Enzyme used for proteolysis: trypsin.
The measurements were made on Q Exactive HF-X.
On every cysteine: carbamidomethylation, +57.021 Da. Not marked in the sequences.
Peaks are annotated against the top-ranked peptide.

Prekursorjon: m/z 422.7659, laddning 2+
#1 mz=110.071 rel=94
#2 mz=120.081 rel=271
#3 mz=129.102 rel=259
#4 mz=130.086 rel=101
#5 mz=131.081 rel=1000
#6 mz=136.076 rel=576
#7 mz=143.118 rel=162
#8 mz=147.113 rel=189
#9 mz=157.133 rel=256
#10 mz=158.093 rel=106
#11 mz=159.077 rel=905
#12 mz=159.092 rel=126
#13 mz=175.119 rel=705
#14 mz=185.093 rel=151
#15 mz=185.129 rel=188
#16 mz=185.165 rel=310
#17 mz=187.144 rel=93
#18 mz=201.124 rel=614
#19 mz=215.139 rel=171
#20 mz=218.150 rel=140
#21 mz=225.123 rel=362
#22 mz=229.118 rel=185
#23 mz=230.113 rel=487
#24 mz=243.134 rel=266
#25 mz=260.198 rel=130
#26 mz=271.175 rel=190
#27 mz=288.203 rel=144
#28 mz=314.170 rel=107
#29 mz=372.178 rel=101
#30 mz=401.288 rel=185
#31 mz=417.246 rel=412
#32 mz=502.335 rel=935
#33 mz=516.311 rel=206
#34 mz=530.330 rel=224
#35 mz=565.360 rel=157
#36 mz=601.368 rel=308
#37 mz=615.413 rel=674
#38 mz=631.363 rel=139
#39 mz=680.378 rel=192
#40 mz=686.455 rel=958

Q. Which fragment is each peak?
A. 131.081 a2, 157.133 internal AL-CO, 158.093 y1-NH3, 159.077 b2, 175.119 y1, 185.129 internal AL, 187.144 internal LT-CO, 215.139 internal LT, 230.113 b3, 271.175 y2-NH3, 288.203 y2, 401.288 y3, 502.335 y4, 615.413 y5, 686.455 y6

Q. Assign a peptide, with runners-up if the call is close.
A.
- SAALTLLR (99%)

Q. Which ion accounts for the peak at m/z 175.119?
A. m/z 175.119 is due to y1, that is, the last residue (R), charge 1+.

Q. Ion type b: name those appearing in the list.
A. b2 and b3.